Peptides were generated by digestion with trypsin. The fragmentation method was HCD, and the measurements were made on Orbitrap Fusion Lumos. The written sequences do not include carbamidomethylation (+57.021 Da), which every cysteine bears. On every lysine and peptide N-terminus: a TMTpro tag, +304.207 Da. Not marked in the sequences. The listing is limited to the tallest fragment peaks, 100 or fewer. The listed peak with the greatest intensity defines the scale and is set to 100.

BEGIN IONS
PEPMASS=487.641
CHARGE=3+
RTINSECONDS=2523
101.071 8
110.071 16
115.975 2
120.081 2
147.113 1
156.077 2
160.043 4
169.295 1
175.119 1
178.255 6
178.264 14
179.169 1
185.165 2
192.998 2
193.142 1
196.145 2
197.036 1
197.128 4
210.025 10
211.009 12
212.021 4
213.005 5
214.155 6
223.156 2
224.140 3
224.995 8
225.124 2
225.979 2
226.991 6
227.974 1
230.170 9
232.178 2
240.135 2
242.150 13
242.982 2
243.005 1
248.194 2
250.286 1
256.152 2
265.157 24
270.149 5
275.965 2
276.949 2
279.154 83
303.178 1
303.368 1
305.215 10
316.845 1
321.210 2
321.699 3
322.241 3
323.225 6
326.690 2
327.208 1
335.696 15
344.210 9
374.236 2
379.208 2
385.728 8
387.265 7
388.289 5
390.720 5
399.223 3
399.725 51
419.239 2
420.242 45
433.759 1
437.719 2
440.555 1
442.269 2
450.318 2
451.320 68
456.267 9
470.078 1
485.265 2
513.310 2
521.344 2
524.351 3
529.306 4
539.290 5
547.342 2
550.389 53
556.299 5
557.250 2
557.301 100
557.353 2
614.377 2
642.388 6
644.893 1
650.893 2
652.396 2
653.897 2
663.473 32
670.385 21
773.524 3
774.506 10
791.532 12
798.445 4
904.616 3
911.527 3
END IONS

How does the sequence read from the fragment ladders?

The precursor ion at m/z 487.641 carries charge 3+, so its neutral mass is 1459.901 Da.

With water plus a proton (19.018) as the starting point, the y ladder from the C-terminus reads:
y1 451.320: +432.302 = K(+304.21)
y2 550.389: +99.069 = V
y3 663.473: +113.084 = L/I
y4 791.532: +128.059 = Q
y5 904.616: +113.084 = L/I
What is left from the last y ion to MH+: 556.29 = possibly D + H, after taking off the terminal +304.21

b ladder from the N-terminus, baseline proton = 1.007:
b1 420.242: +419.235 = tentatively D, after taking off the terminal +304.21
b2 557.301: +137.059 = H
b3 670.385: +113.084 = L/I
b4 798.445: +128.060 = Q
b5 911.527: +113.082 = L/I
End of the b ladder to MH+ - H2O: 531.37 = possibly K(+304.21) + V

Partial sequence: <419.235>HLQLVK. Read L as L or I.

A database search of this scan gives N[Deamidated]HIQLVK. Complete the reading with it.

[TMTpro]-N[Deamidated] accounts for the 419.235 gap (calc. 419.234).
The whole peptide comes to 1459.901 Da, against 1459.901 measured.

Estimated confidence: very high
Ion assignments: b(2)+ (557.301), b(2)++ (279.154), y(1)+ (451.320), y(2)+ (550.389), b(4)++ (399.725), b(1)+ (420.242), y(3)+ (663.473), b(3)+ (670.385), imm(H) (110.071), b(3)++ (335.696), int IQ (242.150), y(4)+ (791.532), intact tag (305.215), y(4)-NH3+ (774.506), b(5)++ (456.267), imm(Q) (101.071), int IQ-CO (214.155), a(3)+ (642.388), b(2)-H2O+ (539.290), b(4)-H2O++ (390.720), b(2)-H2O++ (270.149), a(2)+ (529.306), b(4)+ (798.445), y(5)+ (904.616), y(4)-H2O+ (773.524), b(5)+ (911.527), b(3)-H2O++ (326.690), y(6)++ (521.344), int HIQ (379.208)